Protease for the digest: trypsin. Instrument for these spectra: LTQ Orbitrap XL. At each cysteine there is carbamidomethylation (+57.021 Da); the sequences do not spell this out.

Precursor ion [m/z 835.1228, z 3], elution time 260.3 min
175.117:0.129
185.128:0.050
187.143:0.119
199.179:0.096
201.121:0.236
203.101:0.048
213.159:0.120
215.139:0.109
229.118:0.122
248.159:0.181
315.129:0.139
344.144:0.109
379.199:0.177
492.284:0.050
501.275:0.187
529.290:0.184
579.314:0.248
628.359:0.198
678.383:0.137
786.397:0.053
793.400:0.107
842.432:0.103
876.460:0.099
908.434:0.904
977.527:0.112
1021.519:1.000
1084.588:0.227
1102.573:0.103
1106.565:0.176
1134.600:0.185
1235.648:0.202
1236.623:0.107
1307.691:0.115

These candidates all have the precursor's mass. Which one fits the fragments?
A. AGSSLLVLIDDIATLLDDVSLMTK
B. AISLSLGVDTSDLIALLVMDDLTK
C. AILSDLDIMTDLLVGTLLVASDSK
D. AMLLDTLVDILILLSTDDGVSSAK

A, sequence AGSSLLVLIDDIATLLDDVSLMTK.

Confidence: 99%
Fragment matches:
185.13 → internal IA
187.14 → internal TL-CO
201.12 → internal SL
213.16 → internal LV
215.14 → internal TL
229.12 → internal ID
248.16 → y2+
344.14 → internal IDD
379.20 → y3+
492.28 → y4+
529.29 → b6+
579.31 → y5+
628.36 → b7+
678.38 → y6+
793.40 → y7+
908.43 → y8+
1021.52 → y9+
1084.59 → b11+
1134.60 → y10+
1235.65 → y11+